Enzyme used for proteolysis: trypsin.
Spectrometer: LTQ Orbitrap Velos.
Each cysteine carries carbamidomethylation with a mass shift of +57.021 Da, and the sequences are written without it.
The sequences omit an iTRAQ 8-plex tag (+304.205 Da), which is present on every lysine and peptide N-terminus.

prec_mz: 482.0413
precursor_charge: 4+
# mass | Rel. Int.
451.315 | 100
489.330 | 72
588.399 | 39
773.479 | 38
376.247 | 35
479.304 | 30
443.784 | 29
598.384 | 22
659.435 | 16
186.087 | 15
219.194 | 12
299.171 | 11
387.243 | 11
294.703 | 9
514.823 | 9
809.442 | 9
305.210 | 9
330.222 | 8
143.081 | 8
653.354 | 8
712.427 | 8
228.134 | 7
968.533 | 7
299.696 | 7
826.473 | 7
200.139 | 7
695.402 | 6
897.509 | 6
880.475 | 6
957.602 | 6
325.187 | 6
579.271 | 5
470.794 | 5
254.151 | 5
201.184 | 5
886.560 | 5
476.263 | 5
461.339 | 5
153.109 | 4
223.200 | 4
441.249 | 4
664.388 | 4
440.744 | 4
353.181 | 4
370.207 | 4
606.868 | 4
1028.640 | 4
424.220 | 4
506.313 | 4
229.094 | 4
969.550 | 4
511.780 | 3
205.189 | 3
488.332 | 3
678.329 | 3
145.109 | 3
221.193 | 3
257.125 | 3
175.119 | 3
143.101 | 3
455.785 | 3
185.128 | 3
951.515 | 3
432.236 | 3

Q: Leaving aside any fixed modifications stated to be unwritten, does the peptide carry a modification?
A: None to report.

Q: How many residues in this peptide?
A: It has 13 residues.

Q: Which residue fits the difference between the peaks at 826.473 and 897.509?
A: Taking the difference yields 71.036, in agreement with alanine (A), residue mass 71.037.

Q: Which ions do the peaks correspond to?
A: y1+ +K 451.315; y2+ +F 598.384; y2++ 299.696; y3+ +N 712.427; y4+ +N 826.473; y5+ +A 897.509; y6+ +A 968.533; b1+ +A 376.247; b2+ +L 489.330; b3+ +V 588.399; b4+ +A 659.435; b5+ +N 773.479; b6+ +L 886.560; b7+ +A 957.602; b8+ +A 1028.640; y3-NH3+ 695.402; y4-NH3+ 809.442; y5-NH3+ 880.475; y5-NH3++ 440.744; y6-NH3+ 951.515; y6-NH3++ 476.263; y7-NH3++ 511.780; a2+ 461.339; int AA 143.081; int LA 185.128; int AN 186.087; int NL-CO 200.139; int NL 228.134; int NN 229.094; int AAN 257.125; int ANL 299.171; int ANLA 370.207; cleaved tag 305.210; y5-NH3++ iso1 441.249

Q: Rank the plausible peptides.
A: {"ALVANLAAANNFK": "very high"}

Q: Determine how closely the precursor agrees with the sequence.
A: The m/z calculates to 482.0412, so the error is +0.3 ppm.

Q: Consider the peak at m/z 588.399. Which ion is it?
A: The ion at m/z 588.399 is b3+, corresponding to the first 3 residues (ALV), charge 1+.

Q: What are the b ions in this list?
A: b1, b2, b3, b4, b5, b6, b7 and b8.

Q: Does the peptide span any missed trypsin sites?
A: No.